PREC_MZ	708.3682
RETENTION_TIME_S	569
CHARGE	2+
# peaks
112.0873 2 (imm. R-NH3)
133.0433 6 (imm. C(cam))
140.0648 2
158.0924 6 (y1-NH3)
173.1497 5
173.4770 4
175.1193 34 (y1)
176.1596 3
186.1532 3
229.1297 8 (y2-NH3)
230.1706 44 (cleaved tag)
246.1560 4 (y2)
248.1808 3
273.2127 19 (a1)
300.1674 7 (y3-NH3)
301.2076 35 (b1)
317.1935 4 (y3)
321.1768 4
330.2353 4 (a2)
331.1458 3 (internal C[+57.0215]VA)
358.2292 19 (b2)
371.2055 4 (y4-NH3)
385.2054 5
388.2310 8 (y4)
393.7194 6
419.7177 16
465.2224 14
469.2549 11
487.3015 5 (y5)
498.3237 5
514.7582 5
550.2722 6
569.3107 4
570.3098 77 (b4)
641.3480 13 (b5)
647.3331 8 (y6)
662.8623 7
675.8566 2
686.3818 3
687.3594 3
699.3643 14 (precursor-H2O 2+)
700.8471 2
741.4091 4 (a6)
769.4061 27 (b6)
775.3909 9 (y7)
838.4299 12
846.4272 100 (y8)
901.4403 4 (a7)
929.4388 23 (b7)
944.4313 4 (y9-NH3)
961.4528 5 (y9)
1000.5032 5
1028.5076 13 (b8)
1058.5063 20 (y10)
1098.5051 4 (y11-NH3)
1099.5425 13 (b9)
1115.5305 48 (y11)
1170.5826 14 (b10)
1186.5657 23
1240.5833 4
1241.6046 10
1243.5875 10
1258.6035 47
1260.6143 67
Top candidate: [+229.1629]-AGPDAQC[+57.0215]VAAAR
Match probability: 0.99
Modifications: a TMT 6/10/11-plex tag on the N-terminus and carbamidomethylation on C7 | Monoisotopic mass: 1414.7190 Da | Precursor mass error: +2.0 ppm | Matched intensity: 67% | Protein: Importin subunit alpha (CHLRE_02g094350v5, A0A2K3E1G3) | Residues: 243-254 | Species: Chlamydomonas reinhardtii | Precursor neutral mass: 1414.722 Da | Residues whose order the peaks leave open: none

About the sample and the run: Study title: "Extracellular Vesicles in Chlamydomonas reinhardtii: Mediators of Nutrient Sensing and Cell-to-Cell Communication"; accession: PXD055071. In terms of species, the sample is from Chlamydomonas reinhardtii. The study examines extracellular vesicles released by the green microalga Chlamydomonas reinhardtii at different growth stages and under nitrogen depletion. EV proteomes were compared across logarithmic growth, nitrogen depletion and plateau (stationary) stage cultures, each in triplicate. Recorded for this sample: material: extracellular vesicles from culture medium. Enzyme: trypsin. MS/MS on Orbitrap Fusion, fragmentation by HCD.